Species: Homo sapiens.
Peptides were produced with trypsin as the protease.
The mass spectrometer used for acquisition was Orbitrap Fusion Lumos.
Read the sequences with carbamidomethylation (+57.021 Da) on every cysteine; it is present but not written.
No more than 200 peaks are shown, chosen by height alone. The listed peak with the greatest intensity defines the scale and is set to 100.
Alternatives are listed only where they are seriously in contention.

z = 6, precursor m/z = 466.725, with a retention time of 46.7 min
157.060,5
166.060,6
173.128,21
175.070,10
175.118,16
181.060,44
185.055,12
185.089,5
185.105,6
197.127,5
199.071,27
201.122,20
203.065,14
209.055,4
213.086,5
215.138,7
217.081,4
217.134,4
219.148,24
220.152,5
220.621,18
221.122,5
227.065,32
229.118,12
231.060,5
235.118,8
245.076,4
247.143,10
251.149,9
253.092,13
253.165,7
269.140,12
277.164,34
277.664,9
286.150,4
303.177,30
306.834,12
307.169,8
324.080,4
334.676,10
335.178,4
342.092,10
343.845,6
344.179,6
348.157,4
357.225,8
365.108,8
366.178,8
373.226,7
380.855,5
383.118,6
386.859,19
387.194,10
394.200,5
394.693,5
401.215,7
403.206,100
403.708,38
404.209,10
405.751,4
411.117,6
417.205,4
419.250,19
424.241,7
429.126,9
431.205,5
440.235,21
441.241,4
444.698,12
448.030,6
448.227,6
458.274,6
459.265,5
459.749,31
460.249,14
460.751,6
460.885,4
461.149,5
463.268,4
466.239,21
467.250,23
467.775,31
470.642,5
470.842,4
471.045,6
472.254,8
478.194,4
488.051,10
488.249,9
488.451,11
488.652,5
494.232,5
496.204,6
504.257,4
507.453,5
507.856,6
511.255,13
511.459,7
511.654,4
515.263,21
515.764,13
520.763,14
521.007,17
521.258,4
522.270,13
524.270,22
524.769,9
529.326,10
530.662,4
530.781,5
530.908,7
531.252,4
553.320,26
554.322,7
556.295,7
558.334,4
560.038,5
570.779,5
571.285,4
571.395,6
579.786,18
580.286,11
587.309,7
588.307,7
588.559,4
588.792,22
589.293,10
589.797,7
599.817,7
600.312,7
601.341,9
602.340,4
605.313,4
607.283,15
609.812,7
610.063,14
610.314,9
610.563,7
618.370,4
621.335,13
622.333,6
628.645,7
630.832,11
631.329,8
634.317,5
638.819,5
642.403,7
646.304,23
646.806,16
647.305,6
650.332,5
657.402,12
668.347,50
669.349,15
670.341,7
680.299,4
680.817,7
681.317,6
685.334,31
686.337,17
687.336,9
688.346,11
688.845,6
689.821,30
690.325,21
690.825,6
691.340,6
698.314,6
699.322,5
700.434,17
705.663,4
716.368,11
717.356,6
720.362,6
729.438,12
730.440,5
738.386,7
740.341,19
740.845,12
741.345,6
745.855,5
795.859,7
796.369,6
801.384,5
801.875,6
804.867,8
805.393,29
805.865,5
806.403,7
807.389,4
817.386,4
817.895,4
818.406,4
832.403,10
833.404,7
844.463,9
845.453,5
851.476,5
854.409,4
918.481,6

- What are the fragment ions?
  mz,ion
175.118,y1
303.177,y2
440.235,y3
220.621,y3++
553.320,y4
277.164,y4++
668.347,y5
334.676,y5++
403.206,y6++
269.140,y6+++
918.481,y7
459.749,y7++
306.834,y7+++
524.270,y8++
588.792,y9++
646.304,y10++
431.205,y10+++
689.821,y11++
740.341,y12++
804.867,y13++
245.076,b2
286.150,y2-NH3
650.332,y5-H2O
394.200,y6-H2O++
394.693,y6-NH3++
515.263,y8-H2O++
579.786,y9-H2O++
680.817,y11-H2O++
795.859,y13-H2O++
227.065,b2-H2O
342.092,b3-H2O
429.126,b4-H2O
698.314,b6-H2O
801.875,b14-NH3++
217.081,a2
173.128,int. SI-CO
175.070,int. DS-CO
185.055,int. DS-H2O
201.122,int. SI
203.065,int. DS
229.118,int. VE
231.060,int. DD
251.149,int. IH
253.092,int. HD
357.225,int. SIR
366.178,int. IHD
373.226,int. PFK
461.149,int. SDEE
472.254,int. DSIR
494.232,int. DLHQ
529.326,int. RPFK
221.122,y3++ isotope
277.664,y4++ isotope
307.169,y7+++ isotope
335.178,y5++ isotope
403.708,y6++ isotope
404.209,y6++ 2nd isotope
441.241,y3 isotope
460.249,y7++ isotope
460.751,y7++ 2nd isotope
515.764,y8-H2O++ isotope
524.769,y8++ isotope
554.322,y4 isotope
580.286,y9-H2O++ isotope
589.293,y9++ isotope
589.797,y9++ 2nd isotope
646.806,y10++ isotope
647.305,y10++ 2nd isotope
669.349,y5 isotope
681.317,y11-H2O++ isotope
690.325,y11++ isotope
690.825,y11++ 2nd isotope
699.322,b6-H2O isotope
740.845,y12++ isotope
741.345,y12++ 2nd isotope

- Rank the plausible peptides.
  EDDSIRPFKVETSDEEIHDLHQR - 99%